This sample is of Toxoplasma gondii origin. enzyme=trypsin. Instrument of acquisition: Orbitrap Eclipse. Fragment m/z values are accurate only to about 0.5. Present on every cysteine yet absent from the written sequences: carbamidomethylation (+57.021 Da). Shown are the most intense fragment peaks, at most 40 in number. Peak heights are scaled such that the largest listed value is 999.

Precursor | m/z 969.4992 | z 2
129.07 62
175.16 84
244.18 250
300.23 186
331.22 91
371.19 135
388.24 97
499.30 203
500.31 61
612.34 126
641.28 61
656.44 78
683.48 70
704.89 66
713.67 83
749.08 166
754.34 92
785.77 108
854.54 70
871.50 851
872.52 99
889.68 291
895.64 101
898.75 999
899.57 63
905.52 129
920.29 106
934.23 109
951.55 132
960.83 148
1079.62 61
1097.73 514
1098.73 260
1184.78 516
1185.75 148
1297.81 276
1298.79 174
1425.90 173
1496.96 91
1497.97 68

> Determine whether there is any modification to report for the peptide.
Negative.

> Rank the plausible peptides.
AAPSDAQLSPTSRPEVSPK (0.99)

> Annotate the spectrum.
129.07 → y1-H2O
244.18 → y2
331.22 → y3
641.28 → b7
656.44 → y6
713.67 → y13²⁺
749.08 → y14²⁺
754.34 → b8
889.68 → y17-H2O²⁺
898.75 → y17²⁺
899.57 → y8
934.23 → y18²⁺
960.83 → precursor-H2O²⁺
1079.62 → y10-H2O
1097.73 → y10
1098.73 → y10 M+1
1184.78 → y11
1185.75 → y11 M+1
1297.81 → y12
1298.79 → y12 M+1
1425.90 → y13
1496.96 → y14
1497.97 → y14 M+1

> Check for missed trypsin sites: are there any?
It has none.

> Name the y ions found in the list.
y2, y3, y6, y8, y10, y11, y12, y13, y14, y17 and y18.

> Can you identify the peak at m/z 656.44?
The peak at m/z 656.44 comes from y6, that is, the last 6 residues (PEVSPK), charge 1+.